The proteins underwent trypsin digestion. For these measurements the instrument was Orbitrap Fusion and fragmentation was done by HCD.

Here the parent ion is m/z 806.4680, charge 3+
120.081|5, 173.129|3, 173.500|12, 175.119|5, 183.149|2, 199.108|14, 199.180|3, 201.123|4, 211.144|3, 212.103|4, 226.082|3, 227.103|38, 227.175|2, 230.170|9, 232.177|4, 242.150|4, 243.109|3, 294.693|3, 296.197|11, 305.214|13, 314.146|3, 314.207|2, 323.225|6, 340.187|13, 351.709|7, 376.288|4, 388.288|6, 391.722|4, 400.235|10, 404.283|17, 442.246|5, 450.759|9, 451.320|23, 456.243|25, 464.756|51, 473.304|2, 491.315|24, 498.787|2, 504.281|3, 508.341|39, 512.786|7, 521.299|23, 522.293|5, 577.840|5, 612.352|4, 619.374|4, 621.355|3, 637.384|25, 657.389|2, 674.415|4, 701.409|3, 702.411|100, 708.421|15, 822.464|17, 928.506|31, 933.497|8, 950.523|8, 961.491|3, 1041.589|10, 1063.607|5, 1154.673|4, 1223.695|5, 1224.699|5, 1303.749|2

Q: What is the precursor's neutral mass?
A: The calculation (m/z − 1.00728) × 3 returns 2416.382 Da.

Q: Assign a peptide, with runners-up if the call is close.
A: [TMTpro]-VSPNPELLSLLQNAEGK[TMTpro] [99%]

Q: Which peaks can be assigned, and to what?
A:
  451.320 y1
  508.341 y2
  637.384 y3
  708.421 y4
  822.464 y5
  950.523 y6
  1063.607 y7
  404.283 b1
  491.315 b2
  702.411 b4
  928.506 b6
  1041.589 b7
  1154.673 b8
  619.374 y3-H2O
  933.497 y6-NH3
  473.304 b2-H2O
  1223.695 b9-H2O
  376.288 a1
  674.415 a4
  173.129 int. LS-CO
  199.108 int. PE-CO
  199.180 int. LL-CO
  201.123 int. LS
  212.103 int. PN
  227.103 int. PE
  227.175 int. LL
  242.150 int. LQ
  243.109 int. QN
  296.197 int. LLS-H2O
  314.146 int. QNA
  314.207 int. LLS
  340.187 int. PEL
  305.214 whole tag
  1224.699 b9-H2O 13C